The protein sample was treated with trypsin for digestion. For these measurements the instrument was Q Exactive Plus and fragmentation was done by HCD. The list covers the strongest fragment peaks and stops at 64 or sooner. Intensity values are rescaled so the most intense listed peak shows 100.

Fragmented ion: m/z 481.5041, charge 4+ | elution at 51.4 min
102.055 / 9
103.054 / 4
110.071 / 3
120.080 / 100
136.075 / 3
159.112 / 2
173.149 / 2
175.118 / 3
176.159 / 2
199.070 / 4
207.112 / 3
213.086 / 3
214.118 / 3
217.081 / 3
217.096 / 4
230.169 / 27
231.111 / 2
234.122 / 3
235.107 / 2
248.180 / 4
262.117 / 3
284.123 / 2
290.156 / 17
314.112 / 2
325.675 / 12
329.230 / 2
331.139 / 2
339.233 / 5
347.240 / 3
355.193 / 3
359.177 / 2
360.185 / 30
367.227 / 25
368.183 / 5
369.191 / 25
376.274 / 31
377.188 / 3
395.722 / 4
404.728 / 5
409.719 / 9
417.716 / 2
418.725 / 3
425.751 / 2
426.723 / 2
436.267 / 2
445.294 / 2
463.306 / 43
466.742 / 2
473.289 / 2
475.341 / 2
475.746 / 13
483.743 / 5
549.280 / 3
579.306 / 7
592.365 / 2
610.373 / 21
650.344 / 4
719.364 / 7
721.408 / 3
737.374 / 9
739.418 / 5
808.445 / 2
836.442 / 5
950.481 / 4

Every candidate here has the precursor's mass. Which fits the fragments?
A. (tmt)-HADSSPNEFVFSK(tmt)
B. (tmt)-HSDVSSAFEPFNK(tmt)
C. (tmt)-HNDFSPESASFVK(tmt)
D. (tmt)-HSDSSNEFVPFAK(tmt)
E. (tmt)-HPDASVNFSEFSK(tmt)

E
b and y ions matched in the spectrum: 4 for A, 2 for B, 3 for C, 2 for D and 16 for E.

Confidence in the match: high
Marked peaks: {"imm. E": 102.06, "imm. H": 110.07, "imm. F": 120.08, "int SE-H2O": 199.07, "int FS-CO": 207.11, "int PD": 213.09, "int VN": 214.12, "int SE": 217.08, "int FS-H2O": 217.10, "cleaved tag": 230.17, "int NF-CO": 234.12, "int FS": 235.11, "int NF": 262.12, "int PDA": 284.12, "b3^2": 290.16, "b4^2": 325.68, "a1": 339.23, "b5-H2O^2": 360.19, "b1": 367.23, "b5^2": 369.19, "y1": 376.27, "b6-H2O^2": 409.72, "b6^2": 418.73, "y2-H2O": 445.29, "y2": 463.31, "b7-H2O^2": 466.74, "b7^2": 475.75, "b8^2": 549.28, "b3": 579.31, "y3-H2O": 592.37, "y3": 610.37, "b4": 650.34, "b5-H2O": 719.36, "y4-H2O": 721.41, "b5": 737.37, "y4": 739.42, "a6": 808.45, "b6": 836.44, "b7": 950.48}